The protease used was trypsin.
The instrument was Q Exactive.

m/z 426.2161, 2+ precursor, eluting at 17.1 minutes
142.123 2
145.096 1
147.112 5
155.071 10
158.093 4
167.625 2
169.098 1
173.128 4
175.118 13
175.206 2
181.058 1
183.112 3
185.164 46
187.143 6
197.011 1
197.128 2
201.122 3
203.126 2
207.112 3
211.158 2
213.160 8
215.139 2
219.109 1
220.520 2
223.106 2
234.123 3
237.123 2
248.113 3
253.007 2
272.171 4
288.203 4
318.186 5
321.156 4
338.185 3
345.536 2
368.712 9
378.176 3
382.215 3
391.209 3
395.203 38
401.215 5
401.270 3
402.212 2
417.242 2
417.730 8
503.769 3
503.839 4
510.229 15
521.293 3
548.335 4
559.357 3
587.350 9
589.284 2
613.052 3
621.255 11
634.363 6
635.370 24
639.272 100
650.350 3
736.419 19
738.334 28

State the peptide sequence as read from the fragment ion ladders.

The precursor ion (m/z 426.2161, charge 2+) has a neutral mass of 850.418 Da.

The y series is read from the C-terminus and starts from water plus a proton (19.018):
y1 175.118: +156.100 = R
y2 338.185: +163.067 = Y
y3 395.203: +57.018 = G
y4 510.229: +115.026 = D
y5 639.272: +129.043 = E
y6 738.334: +99.062 = V
From the last y ion to the intact peptide (MH+): 113.09 = L/I

Match: LVEDGYR, calculated mass 850.418 Da. These steps cannot tell L from I.

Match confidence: 0.99
Peak annotations: y1-NH3 (158.093) | y1 (175.118) | a2 (185.164) | b2 (213.160) | y2-NH3 (321.156) | y2 (338.185) | y3-NH3 (378.176) | y3 (395.203) | y4 (510.229) | y5 (639.272) | y6 (738.334)